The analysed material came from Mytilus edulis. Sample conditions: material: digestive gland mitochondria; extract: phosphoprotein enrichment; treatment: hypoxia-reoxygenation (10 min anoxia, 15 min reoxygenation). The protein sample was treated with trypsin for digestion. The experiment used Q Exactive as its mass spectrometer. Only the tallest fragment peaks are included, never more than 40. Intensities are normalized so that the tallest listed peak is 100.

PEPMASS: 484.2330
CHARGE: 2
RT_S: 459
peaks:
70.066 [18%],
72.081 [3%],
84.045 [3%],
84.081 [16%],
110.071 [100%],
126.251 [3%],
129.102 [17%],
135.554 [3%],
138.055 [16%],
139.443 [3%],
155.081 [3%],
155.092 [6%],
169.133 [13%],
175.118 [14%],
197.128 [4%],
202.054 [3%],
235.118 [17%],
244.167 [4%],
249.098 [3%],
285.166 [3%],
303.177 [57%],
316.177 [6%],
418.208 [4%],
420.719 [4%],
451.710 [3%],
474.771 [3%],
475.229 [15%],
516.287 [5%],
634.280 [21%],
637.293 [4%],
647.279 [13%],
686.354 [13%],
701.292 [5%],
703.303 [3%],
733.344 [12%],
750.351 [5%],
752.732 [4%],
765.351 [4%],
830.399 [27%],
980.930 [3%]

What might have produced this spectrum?
HPVTDDQR
Confidence: almost certain, 99%

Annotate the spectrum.
175.118 y(1), 303.177 y(2), 418.208 y(3), 634.280 y(5), 733.344 y(6), 830.399 y(7), 235.118 b(2), 285.166 y(2)-H2O, 316.177 b(3)-H2O, 647.279 b(6)-H2O, 475.229 parent-H2O++, 169.133 int. PV-CO, 197.128 int. PV, 70.066 imm. P, 72.081 imm. V, 84.045 imm. Q-NH3, 110.071 imm. H

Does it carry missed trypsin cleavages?
None were missed.